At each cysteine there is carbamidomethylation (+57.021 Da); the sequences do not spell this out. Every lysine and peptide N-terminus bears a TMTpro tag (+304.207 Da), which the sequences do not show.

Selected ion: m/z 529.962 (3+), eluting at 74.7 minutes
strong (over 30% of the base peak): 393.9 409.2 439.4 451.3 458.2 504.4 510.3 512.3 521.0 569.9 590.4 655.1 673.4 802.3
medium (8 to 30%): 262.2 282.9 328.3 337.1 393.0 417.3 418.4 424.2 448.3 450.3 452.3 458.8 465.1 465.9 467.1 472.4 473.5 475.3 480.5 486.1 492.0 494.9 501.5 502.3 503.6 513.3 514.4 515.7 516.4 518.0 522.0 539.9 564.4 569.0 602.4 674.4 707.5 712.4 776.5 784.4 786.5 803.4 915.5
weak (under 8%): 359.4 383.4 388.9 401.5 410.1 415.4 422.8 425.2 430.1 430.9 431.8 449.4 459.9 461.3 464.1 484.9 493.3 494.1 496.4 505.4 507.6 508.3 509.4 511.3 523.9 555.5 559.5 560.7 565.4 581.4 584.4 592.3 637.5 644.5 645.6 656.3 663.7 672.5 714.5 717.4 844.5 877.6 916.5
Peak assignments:
262.2 → y2
393.9 → b5++
409.2 → y3
410.1 → y3 isotope
458.2 → y7++ or b6++
510.3 → y4
511.3 → y4 isotope
539.9 → b7++
584.4 → b3-H2O
590.4 → b8++
602.4 → b3
655.1 → b9-H2O++
673.4 → b4 or y5
707.5 → b10++
786.5 → b5
802.3 → y6
803.4 → y6 isotope
915.5 → y7 or b6
First choice: PVTALEYTFSR
Match confidence: almost certain, 99%
Monoisotopic mass: 1586.8629 Da
Matched intensity: 37%
Cleavages seen: 6 of 10
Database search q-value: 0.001
From protein: Sodium/potassium-transporting ATPase subunit beta-3 (ATP1B3, P54709)

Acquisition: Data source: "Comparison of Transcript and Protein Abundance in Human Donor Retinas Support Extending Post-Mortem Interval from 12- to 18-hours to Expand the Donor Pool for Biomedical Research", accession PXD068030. The biological material was derived from Homo sapiens. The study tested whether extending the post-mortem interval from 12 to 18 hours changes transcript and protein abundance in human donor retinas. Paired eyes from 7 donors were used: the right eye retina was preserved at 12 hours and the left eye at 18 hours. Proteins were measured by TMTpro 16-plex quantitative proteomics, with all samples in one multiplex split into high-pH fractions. Sample details: material: retina (macular punch inferior to fovea); mixed in multiplex: post-mortem interval 12 h and 18 h, 7 donors; fraction: high pH fraction 29% acetonitrile. The peptides result from digestion with trypsin. Instrument: Orbitrap Eclipse, CID. The fragment scans are low resolution (about ±0.5 m/z).